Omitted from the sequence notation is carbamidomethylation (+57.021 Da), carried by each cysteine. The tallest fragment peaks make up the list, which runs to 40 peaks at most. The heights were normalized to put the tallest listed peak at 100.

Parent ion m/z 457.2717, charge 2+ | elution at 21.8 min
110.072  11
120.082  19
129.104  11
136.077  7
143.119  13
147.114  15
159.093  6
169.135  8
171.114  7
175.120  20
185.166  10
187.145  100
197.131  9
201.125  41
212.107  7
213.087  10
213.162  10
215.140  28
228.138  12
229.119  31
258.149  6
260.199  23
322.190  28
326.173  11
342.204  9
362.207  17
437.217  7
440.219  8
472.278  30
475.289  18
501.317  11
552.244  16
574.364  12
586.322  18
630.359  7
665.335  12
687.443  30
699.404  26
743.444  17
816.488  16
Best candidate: TLINPDIK (99%)
Formula: C41H72N10O13 | Calculated monoisotopic mass: 912.5280 Da | Precursor mass error: +0.9 ppm | Intensity explained: 40% | Backbone bonds with an ion: 5 of 7 | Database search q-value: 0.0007 | Measured neutral mass: 912.529 Da
Ions assigned: y1-H2O = 129.104 | y1 = 147.114 | a2 = 187.145 | b2-H2O = 197.131 | b2 = 215.140 | y2 = 260.199 | int PDI = 326.173 | int INPD = 440.219 | y4 = 472.278 | y5 = 586.322 | y6 = 699.404

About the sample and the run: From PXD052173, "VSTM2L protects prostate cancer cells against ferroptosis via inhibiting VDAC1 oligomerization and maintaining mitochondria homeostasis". The sample was taken from Homo sapiens. The sample: strain: LNCaP; material: cells; health: prostate cancer; genotype: overexpression of 3xFlag-VSTM2L; treatment: anti-Flag pull-down of VSTM2L; extract: anti-Flag immunoprecipitate, gel bands. The protein sample was treated with trypsin for digestion. Fragmentation was carried out by HCD, with Q Exactive HF as the instrument.